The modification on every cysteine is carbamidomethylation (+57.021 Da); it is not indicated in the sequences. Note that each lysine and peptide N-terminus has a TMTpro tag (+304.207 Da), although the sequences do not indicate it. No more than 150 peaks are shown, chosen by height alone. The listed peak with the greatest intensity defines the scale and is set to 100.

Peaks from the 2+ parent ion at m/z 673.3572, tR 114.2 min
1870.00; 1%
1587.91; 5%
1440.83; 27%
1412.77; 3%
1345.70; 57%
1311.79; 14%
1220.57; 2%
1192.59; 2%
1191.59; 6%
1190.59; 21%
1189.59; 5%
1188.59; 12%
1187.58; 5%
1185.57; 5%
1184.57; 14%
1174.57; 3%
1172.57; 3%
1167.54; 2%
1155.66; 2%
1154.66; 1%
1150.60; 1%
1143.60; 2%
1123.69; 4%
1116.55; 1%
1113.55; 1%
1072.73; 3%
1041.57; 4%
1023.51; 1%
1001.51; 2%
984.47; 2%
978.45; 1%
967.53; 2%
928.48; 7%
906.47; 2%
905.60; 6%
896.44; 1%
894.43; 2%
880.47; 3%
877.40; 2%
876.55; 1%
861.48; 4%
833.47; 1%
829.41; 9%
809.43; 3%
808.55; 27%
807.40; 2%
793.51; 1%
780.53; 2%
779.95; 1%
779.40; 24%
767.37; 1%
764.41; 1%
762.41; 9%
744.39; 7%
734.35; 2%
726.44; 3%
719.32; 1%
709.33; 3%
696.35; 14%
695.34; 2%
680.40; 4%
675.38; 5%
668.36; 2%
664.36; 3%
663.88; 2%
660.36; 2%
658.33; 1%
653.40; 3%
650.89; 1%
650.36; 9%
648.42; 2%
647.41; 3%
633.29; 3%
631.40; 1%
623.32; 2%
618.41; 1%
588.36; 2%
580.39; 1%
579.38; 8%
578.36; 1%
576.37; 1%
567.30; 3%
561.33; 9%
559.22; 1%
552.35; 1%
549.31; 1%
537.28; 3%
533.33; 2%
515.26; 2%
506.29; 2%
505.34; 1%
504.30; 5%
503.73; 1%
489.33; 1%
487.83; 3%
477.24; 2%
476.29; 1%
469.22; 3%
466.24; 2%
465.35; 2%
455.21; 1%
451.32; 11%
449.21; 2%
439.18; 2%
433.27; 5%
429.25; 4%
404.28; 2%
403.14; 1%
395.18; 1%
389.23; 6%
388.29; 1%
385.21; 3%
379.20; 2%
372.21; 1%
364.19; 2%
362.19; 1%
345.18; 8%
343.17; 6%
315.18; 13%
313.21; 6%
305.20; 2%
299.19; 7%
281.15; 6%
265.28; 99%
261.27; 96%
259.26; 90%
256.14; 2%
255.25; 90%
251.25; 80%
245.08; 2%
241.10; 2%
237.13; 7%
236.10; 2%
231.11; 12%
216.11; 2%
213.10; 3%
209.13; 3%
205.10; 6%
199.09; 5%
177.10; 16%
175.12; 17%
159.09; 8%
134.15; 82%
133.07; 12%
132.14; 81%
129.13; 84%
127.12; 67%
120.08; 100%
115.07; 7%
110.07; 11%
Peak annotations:
120.08  immonium F
129.13  reporter
134.15  reporter
132.14  reporter
127.12  reporter
1345.70  prec
779.40  y(7)
175.12  y(1)
696.35  b(3)
650.36  y(6)
567.30  b(2)
664.36  prec-H2O(2+)
537.28  y(5)
809.43  b(4)
880.47  b(5)
894.43  y(8)
449.21  y(4)-NH3
379.20  y(3)
668.36  a(3)
466.24  y(4)
877.40  y(8)-NH3
Matches:
1) FDEIASGFR (prob. 90%)
Modifications: only the fixed ones
Elemental formula: C55[13C]7H93N13[15N]2O18
Precursor mass error: -0.0 ppm
Matched intensity: 37%
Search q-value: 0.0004
Measured neutral mass: 1344.700 Da
Residues the ladder does not order: G7-F8

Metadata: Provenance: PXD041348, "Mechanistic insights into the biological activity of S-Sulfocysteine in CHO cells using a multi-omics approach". Organism of origin: Cricetulus griseus. Recorded for this sample: run type: fraction series; strain: CHO-K1 GS; material: cells; extract: tryptic peptides, high pH reversed-phase fraction; fraction: fraction 3. The proteins had been digested by trypsin. Which instrument? timsTOF Pro.